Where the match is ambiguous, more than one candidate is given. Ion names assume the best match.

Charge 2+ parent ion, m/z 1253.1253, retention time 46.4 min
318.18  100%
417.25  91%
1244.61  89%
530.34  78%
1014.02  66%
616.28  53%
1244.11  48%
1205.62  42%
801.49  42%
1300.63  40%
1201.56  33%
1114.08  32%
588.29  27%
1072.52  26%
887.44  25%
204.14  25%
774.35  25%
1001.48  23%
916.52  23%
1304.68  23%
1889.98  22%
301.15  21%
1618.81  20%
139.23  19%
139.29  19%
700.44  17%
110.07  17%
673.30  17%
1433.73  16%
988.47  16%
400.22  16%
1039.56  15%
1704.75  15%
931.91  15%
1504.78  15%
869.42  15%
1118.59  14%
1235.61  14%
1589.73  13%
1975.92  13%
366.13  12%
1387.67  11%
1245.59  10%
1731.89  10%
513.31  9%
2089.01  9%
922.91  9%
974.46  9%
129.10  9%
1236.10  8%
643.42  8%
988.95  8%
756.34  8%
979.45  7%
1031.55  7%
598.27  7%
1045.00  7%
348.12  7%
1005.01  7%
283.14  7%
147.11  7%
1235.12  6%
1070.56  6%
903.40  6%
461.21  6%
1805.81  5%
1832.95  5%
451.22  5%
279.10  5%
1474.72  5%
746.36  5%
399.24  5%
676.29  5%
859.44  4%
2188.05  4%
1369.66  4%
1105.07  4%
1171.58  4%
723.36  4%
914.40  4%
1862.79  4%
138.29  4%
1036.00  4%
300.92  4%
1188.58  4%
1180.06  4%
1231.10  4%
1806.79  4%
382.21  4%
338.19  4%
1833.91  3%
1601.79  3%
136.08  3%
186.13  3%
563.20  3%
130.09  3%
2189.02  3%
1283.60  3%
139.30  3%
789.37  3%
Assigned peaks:
m/z 147.11: y1
m/z 204.14: y2
m/z 318.18: y3
m/z 417.25: y4
m/z 530.34: y5
m/z 643.42: y6
m/z 700.44: y7
m/z 801.49: y8
m/z 916.52: y9
m/z 1031.55: y10
m/z 1118.59: y11
m/z 1205.62: y12
m/z 1304.68: y13
m/z 1433.73: y14
m/z 1504.78: y15
m/z 1618.81: y16
m/z 1731.89: y17
m/z 1832.95: y18
m/z 1889.98: y19
m/z 1014.02: y20(2+)
m/z 1070.56: y21(2+)
m/z 1114.08: y22(2+)
m/z 1171.58: y23(2+)
m/z 279.10: b2
m/z 366.13: b3
m/z 616.28: b5
m/z 673.30: b6
m/z 774.35: b7
m/z 887.44: b8
m/z 1001.48: b9
m/z 1072.52: b10
m/z 1201.56: b11
m/z 1300.63: b12
m/z 1387.67: b13
m/z 1589.73: b15
m/z 1704.75: b16
m/z 1805.81: b17
m/z 903.40: b17(2+)
m/z 931.91: b18(2+)
m/z 1975.92: b19
m/z 988.47: b19(2+)
m/z 2089.01: b20
m/z 1045.00: b20(2+)
m/z 2188.05: b21
m/z 1180.06: b23(2+)
m/z 129.10: y1-18
m/z 130.09: y1-17
m/z 186.13: y2-18
m/z 301.15: y3-17
m/z 399.24: y4-18
m/z 400.22: y4-17
m/z 513.31: y5-17
m/z 1188.58: y12-17
m/z 1601.79: y16-17
m/z 1005.01: y20-18(2+)
m/z 1105.07: y22-18(2+)
m/z 348.12: b3-18
m/z 461.21: b4-18
m/z 598.27: b5-18
m/z 756.34: b7-18
m/z 869.42: b8-18
m/z 1283.60: b12-17
m/z 1369.66: b13-18
m/z 922.91: b18-18(2+)
m/z 979.45: b19-18(2+)
m/z 1036.00: b20-18(2+)
m/z 588.29: a5
m/z 746.36: a7
m/z 859.44: a8
m/z 1244.11: prec-18(2+)
m/z 1244.61: prec-17(2+)
m/z 338.19: int SIH
m/z 110.07: H immonium
m/z 136.08: Y immonium
Candidates:
* YDSIHGTLNAEVSSDDTGIIVNGK (confidence 0.99)
PTMs: none; Explained intensity: 89%; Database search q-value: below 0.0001; Stretches of unproven order: none

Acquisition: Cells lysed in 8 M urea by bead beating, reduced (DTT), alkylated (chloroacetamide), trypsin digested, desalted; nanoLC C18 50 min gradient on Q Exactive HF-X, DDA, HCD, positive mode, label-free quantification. Conditions of this sample: material: bacterial cells; medium: meat simulation medium; time: exponential growth phase. Proteins were cut into peptides with trypsin. Tandem mass spectra were obtained on Q Exactive HF-X by means of HCD fragmentation.